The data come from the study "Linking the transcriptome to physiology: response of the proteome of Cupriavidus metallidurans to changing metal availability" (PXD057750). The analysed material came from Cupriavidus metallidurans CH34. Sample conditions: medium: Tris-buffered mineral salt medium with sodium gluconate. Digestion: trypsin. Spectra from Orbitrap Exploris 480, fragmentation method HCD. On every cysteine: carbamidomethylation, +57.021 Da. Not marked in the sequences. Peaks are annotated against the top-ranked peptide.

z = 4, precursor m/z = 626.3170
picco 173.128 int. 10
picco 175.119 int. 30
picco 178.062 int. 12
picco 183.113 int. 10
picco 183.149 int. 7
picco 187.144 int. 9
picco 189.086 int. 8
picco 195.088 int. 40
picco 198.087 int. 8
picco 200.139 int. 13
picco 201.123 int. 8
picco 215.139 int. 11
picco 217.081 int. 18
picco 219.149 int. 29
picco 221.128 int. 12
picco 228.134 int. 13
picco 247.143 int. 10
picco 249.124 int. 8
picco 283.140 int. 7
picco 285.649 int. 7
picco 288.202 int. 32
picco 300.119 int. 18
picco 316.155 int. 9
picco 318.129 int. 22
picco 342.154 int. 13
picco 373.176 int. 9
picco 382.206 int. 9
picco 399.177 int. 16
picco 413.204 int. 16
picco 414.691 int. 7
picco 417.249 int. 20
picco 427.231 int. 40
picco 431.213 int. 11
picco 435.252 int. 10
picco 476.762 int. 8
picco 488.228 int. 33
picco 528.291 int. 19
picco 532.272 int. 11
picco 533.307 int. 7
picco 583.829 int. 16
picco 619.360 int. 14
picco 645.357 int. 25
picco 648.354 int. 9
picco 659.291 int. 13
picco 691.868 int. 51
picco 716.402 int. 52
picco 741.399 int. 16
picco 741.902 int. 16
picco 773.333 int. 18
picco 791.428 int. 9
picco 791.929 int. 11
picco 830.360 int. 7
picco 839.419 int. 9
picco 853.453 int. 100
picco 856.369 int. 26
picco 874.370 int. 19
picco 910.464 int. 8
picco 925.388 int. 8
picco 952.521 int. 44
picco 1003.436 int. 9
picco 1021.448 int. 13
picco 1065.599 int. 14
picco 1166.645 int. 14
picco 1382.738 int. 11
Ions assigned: y1 175.119, internal TL-28 187.144, internal SE-28 189.086, b2 195.088, internal TL 215.139, internal SE 217.081, internal FV-28 219.149, internal TF-28 221.128, internal FV 247.143, internal TF 249.124, y2 288.202, internal SET-18 300.119, internal SET 318.129, b3 342.154, b4 399.177, y3 417.249, y7^2 427.231, internal SETL 431.213, y8^2 476.762, y4 532.272, y9^2 533.307, y10^2 583.829, y5 645.357, y11^2 648.354, b6 659.291, y12^2 691.868, y6 716.402, y13^2 741.399, y13^2+i 741.902, b8 773.333, y7 853.453, b9-18 856.369, b9 874.370, y8 952.521, b10-18 1003.436, b10 1021.448, y9 1065.599, y10 1166.645, y12 1382.738
Match: GHFGPYGGTFVSETLVHALDELR - very high
Mods: none | Chemical formula: C114H168N30O34 | Share of listed intensity explained: 75% | Bond coverage: 19 of 22 | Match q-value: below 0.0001 | From protein: Tryptophan synthase beta chain (trpB, Q1LKI2) | Protein positions: 19-41 | Species: Cupriavidus metallidurans | Precursor neutral mass: 2501.239 Da | Residues the ladder does not order: G1-H2, P5-Y6